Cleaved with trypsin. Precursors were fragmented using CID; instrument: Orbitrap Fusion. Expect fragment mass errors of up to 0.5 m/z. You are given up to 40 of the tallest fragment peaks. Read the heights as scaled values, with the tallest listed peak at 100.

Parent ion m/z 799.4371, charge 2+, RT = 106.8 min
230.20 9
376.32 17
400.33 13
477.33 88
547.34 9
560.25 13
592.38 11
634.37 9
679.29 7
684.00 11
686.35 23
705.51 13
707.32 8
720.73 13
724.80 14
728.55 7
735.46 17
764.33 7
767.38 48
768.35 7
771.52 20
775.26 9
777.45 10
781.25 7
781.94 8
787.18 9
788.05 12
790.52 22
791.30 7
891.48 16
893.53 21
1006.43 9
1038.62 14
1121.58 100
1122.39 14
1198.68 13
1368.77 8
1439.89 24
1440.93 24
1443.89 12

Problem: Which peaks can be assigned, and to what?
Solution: [(376.32, "y1"), (400.33, "b2"), (477.33, "y2"), (560.25, "b3"), (592.38, "y3"), (679.29, "a4"), (705.51, "y4"), (707.32, "b4"), (764.33, "b5"), (790.52, "precursor-H2O^2+"), (891.48, "y6"), (893.53, "b6"), (1006.43, "b7"), (1038.62, "y7"), (1121.58, "b8"), (1122.39, "b8 iso1"), (1198.68, "y8")]

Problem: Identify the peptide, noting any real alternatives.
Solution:
  [TMT6plex]-GLC[Carbamidomethyl]FGEIDTK[TMT6plex] - 99%

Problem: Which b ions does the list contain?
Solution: b2, b3, b4, b5, b6, b7 and b8.

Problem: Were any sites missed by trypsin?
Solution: No missed sites.

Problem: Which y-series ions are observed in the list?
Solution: y1, y2, y3, y4, y6, y7 and y8.

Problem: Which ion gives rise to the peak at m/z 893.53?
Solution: Identity of m/z 893.53: b6 - the first 6 residues (GLCFGE), charge 1+.